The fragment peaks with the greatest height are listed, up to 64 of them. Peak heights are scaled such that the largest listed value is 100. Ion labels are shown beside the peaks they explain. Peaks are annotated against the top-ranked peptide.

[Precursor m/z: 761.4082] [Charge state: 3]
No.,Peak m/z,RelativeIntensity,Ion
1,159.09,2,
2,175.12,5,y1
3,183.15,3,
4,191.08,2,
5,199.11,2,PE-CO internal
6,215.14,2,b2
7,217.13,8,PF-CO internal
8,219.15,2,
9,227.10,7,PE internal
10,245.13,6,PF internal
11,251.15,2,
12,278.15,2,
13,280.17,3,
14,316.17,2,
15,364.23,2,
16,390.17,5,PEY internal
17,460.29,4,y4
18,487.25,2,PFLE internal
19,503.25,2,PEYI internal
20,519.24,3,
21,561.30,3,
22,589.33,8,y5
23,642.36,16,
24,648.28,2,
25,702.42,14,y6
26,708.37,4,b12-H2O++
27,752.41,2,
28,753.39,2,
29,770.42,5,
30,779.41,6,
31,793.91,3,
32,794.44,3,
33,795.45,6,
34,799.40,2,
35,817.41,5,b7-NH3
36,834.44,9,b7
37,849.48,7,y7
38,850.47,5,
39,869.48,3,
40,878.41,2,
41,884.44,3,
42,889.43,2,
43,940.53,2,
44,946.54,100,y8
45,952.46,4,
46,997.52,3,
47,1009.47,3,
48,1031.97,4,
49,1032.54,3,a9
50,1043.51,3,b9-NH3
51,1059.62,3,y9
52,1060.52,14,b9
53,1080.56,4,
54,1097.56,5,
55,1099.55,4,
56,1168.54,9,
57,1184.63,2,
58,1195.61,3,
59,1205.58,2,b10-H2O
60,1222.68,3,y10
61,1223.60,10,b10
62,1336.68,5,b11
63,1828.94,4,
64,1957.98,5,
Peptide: LTKFETNPEYIPFLEATLR [high]
Modifications: none
Chemical formula: C107H164N24O31
Calculated monoisotopic mass: 2281.1994 Da
Explained intensity: 63%
Cleavages seen: 10 of 18
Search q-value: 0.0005
Protein match: Eukaryotic translation initiation factor 3 subunit J (v1g240395, A7RSH7)
Protein positions: 158-176
Protein's organism: Nematostella vectensis

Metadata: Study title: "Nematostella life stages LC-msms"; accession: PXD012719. Species sampled: Nematostella vectensis. Proteins were proteolysed with trypsin. Spectra from Q Exactive. Where isotope peaks gave a fragment's charge, it was converted to its singly charged m/z.